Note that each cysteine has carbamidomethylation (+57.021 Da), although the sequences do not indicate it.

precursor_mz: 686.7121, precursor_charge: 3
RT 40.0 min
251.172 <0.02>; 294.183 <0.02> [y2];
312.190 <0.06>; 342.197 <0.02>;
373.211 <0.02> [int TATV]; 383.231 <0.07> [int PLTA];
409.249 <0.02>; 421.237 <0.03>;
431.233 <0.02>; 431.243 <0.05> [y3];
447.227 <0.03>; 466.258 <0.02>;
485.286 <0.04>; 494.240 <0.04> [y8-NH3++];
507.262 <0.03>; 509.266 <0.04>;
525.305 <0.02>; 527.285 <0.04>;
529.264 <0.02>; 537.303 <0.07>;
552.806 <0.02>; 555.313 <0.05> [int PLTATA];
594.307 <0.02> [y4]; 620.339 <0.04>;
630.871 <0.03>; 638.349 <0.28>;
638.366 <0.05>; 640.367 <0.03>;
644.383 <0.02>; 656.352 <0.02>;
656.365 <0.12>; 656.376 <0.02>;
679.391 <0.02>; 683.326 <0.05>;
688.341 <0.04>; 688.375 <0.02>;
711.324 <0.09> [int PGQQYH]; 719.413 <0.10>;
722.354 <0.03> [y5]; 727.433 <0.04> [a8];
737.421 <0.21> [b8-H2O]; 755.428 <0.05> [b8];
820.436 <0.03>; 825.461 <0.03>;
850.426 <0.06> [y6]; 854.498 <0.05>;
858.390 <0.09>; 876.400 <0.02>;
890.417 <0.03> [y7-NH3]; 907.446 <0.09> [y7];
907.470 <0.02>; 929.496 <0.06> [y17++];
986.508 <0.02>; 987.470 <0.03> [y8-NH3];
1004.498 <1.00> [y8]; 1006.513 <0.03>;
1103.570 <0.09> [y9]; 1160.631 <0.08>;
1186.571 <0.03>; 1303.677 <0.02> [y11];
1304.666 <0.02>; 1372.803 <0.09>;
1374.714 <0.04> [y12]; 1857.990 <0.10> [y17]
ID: TVPLTATATVVPGQQYHFK, confident
Mods: none | Elemental formula: C95H148N24O27 | Precursor mass error: +9.7 ppm | Bonds covered: 11 of 18 | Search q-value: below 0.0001 | Observed mass: 2057.114 Da | Order not fixed by the main ion series: T1-V2, P3-T7, T9-V10, F18-K19

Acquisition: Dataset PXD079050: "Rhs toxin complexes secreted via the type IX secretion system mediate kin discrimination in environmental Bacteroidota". In terms of species, the sample is from Chryseobacterium nematophagum. Experimental condition: material: culture supernatant (secreted proteins); genotype: wild type; time: overnight culture; extract: TCA precipitation. enzyme=trypsin. These spectra were measured on timsTOF HT.